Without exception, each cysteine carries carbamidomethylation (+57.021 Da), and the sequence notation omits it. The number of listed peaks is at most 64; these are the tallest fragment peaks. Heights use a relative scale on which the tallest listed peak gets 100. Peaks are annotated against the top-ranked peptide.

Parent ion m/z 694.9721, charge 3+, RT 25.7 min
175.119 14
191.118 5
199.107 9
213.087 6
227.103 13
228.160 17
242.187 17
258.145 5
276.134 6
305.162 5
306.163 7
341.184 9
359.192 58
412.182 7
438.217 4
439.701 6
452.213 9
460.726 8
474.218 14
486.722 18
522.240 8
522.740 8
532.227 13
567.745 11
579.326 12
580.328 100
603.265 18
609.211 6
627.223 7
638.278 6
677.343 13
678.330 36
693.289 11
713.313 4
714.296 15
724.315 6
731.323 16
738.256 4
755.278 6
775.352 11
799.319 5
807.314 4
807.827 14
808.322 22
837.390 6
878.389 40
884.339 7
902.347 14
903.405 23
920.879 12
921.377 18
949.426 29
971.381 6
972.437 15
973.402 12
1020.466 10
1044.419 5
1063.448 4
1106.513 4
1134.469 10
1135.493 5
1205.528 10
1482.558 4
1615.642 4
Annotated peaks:
359.192 y3
474.218 y4
603.265 y5
731.323 y6
878.389 y7
439.701 y7(2+)
949.426 y8
1020.466 y9
1615.642 y14
808.322 y14(2+)
921.377 y16(2+)
242.187 b2
775.352 b7
903.405 b8
452.213 b8(2+)
1063.448 b9
532.227 b9(2+)
1134.469 b10
567.745 b10(2+)
1205.528 b11
341.184 y3-H2O
713.313 y6-H2O
714.296 y6-NH3
799.319 y14-H2O(2+)
199.107 int. PE-CO
213.087 int. DP
227.103 int. PE
276.134 int. FQ
Top hit: LKPEPDAQCAAFQEDPDK with an aluminium ion in place of three protons (+23.958 Da); the site is not settled (confidence 0.90)

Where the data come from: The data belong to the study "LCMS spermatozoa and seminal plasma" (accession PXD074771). Derived from Equus caballus. Ejaculates separated into seminal plasma and sperm pellet; proteins digested and analysed by Vanquish nanoLC with Orbitrap Exploris 240 in DDA mode; Sequest HT search against horse UniProt proteome, 1% FDR. Sample details: material: seminal plasma. Cleavage enzyme: trypsin. Precursors were fragmented using HCD.